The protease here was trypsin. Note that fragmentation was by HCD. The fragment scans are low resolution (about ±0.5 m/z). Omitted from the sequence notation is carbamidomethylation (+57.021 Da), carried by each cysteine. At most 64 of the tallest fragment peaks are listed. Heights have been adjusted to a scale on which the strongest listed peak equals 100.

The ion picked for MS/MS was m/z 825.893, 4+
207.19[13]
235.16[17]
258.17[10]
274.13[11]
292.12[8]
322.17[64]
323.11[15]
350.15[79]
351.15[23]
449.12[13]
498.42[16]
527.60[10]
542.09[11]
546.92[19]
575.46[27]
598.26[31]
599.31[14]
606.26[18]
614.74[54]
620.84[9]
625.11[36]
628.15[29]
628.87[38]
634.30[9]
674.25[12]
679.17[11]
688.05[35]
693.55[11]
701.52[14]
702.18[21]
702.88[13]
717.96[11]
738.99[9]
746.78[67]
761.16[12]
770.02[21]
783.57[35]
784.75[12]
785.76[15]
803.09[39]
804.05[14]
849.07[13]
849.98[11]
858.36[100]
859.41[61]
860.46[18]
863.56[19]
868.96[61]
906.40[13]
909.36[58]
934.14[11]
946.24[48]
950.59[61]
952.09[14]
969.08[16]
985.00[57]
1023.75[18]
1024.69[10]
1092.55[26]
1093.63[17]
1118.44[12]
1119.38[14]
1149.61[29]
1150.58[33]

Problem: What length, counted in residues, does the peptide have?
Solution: 27 residues long.

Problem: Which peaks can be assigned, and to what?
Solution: y_2 +VR 274.13; y_5 +PQV 598.26; y_7 +PY 858.36; y_8^2 +H 498.42; y_9 +P 1092.55; y_9^2 546.92; y_10 +G 1149.61; y_10^2 575.46; y_11^2 +V 625.11; y_13^2 +SV 717.96; y_14^2 +G 746.78; y_15^2 +I 803.09; y_16^2 +M 868.96; y_18^2 +FY 1023.75; b_2 +YW 350.15; b_3 +V 449.12; b_8 1118.44; b_11^2 +HFY 783.57; b_12^2 +M 849.07; a_2 322.17; b_14^2 or b_23^3 934.14; b_2 13C 351.15; y_5 13C 599.31; y_7 13C 859.41; y_9 13C 1093.63

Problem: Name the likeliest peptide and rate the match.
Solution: YWVQHCEDHFYMIGSVVGPHPYPQVVR (firm, 99%)

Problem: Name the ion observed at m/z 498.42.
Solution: The ion observed at m/z 498.42 is y_8^2. It represents the last 8 residues (HPYPQVVR), charge 2+.